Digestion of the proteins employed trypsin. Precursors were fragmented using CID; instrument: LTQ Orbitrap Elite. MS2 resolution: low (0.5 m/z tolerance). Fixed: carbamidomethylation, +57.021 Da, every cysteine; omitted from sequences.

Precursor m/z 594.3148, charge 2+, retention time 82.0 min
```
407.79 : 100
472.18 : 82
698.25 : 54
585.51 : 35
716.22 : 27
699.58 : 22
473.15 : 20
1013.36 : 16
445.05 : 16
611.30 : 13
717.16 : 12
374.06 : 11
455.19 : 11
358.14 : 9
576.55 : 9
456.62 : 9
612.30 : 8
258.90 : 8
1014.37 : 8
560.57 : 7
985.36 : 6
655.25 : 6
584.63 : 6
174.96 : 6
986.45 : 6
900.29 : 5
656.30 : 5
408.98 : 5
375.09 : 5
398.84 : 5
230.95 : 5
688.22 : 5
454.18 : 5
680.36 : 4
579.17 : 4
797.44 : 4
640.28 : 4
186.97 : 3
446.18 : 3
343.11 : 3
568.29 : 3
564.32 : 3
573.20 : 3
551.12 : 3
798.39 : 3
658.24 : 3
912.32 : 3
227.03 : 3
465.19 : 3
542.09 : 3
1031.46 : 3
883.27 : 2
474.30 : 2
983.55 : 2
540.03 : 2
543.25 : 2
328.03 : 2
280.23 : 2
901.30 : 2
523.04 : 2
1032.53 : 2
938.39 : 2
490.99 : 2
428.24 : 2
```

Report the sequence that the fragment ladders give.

The uncharged mass of the precursor at m/z 594.3148 (2+) is 1186.615 Da.

y ladder from the C-terminus, baseline water + proton = 19.018:
y1 174.96: +155.94 = R
y3 375.09: +200.13 = a gap (could be A + E, or L/I + S, or T + V, in either order)
y4 472.18: +97.09 = P
Between the last y ion and the whole peptide (MH+): 715.44 = a gap, left open

Take a proton (1.007) as the start and read the b series from the N-terminus:
b2 258.90: +257.89 = possibly E + E
b3 374.06: +115.16 = D
b4 473.15: +99.09 = V
b6 716.22: +243.07 = a gap (could be D + K/Q, or E + N, or G + W, or R + S, in either order)
b8 900.29: +184.07 = a gap (could be A + L/I, or P + S, in either order)
b9 1013.36: +113.07 = L/I
Gap between the last b ion and the whole peptide (MH+, less water): 156.25 = R

Across the two ladders, b 900.29 to the complement of y 375.09: 86.75 = S

So far the sequence reads (257.89 Da)DV(243.07 Da)PSLR, with masses in place of the unread parts. L is written for L/I.

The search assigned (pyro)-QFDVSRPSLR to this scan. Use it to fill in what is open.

(pyro)-QF weighs 258.100, for the gap of 257.89.
SR weighs 243.133, for the gap of 243.07.
Calculated mass 1186.609 Da; observed 1186.615 Da.

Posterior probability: 99%
What each peak is:
y7(2+)	407.79
y4	472.18
b6-H2O or y6-NH3	698.25
parent-H2O(2+)	585.51
b6	716.22
b4	473.15
b9	1013.36
a4	445.05
y5-NH3	611.30
b6 isotope	717.16
b3	374.06
y4-NH3 or b4-H2O	455.19
y3-NH3 or y6(2+)	358.14
b2	258.90
b9 isotope	1014.37
a9	985.36
y1	174.96
b8	900.29
y3	375.09
a2	230.95
a6	688.22
y4-H2O	454.18
y7-NH3	797.44
y8-NH3	912.32
y8(2+)	465.19
b5-H2O	542.09
b8-NH3	883.27
b4 isotope	474.30
b8 isotope	901.30